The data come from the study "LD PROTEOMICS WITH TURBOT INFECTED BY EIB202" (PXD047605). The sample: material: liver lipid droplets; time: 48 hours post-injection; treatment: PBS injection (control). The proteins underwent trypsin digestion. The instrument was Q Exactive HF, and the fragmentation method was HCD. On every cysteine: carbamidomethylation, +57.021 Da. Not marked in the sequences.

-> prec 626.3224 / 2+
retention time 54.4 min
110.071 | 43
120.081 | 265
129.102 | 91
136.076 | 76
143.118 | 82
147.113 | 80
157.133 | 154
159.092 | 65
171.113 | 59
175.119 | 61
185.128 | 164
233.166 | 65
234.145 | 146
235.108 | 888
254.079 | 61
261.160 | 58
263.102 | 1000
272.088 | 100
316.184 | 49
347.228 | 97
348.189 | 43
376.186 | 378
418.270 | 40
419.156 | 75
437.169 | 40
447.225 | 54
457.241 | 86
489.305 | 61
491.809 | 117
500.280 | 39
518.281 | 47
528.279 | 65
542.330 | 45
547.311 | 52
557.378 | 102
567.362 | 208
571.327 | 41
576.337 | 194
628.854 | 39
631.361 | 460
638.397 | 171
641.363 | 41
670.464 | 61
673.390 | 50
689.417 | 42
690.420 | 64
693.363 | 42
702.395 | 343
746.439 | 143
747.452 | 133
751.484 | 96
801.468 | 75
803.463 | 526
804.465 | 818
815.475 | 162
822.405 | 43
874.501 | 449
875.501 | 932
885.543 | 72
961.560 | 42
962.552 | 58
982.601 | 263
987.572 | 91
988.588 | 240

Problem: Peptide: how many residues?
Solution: It has 11 residues.

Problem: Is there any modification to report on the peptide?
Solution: Yes, namely oxidation on M10.

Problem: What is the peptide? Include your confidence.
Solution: DSSFLAPVLM[+15.9949]R [0.99]

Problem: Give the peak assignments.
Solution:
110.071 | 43 ?
120.081 | 265 immonium F
129.102 | 91 ?
136.076 | 76 ?
143.118 | 82 ?
147.113 | 80 ?
157.133 | 154 ?
159.092 | 65 ?
171.113 | 59 ?
175.119 | 61 y1
185.128 | 164 ?
233.166 | 65 ?
234.145 | 146 ?
235.108 | 888 ?
254.079 | 61 ?
261.160 | 58 ?
263.102 | 1000 ?
272.088 | 100 b3-H2O
316.184 | 49 y5^2+
347.228 | 97 ?
348.189 | 43 ?
376.186 | 378 ?
418.270 | 40 ?
419.156 | 75 b4-H2O
437.169 | 40 b4
447.225 | 54 ?
457.241 | 86 ?
489.305 | 61 ?
491.809 | 117 ?
500.280 | 39 ?
518.281 | 47 ?
528.279 | 65 ?
542.330 | 45 ?
547.311 | 52 ?
557.378 | 102 ?
567.362 | 208 y5-CH4SO
571.327 | 41 ?
576.337 | 194 ?
628.854 | 39 ?
631.361 | 460 y5
638.397 | 171 y6-CH4SO
641.363 | 41 ?
670.464 | 61 ?
673.390 | 50 ?
689.417 | 42 ?
690.420 | 64 ?
693.363 | 42 ?
702.395 | 343 y6
746.439 | 143 ?
747.452 | 133 ?
751.484 | 96 y7-CH4SO
801.468 | 75 ?
803.463 | 526 ?
804.465 | 818 ?
815.475 | 162 y7
822.405 | 43 ?
874.501 | 449 ?
875.501 | 932 ?
885.543 | 72 ?
961.560 | 42 ?
962.552 | 58 y8
982.601 | 263 ?
987.572 | 91 ?
988.588 | 240 ?
Probable second peptide in the scan: DFLAGGISAAISK, charge 2, m/z 625.34; its peaks: 147.11 -> y1 | 234.15 -> y2 | 263.10 -> b2 | 347.23 -> y3 | 376.19 -> b3 | 418.27 -> y4 | 447.23 -> b4 | 489.31 -> y5 | 576.34 -> y6 | 689.42 -> y7 | 746.44 -> y8 | 803.46 -> y9 | 874.50 -> y10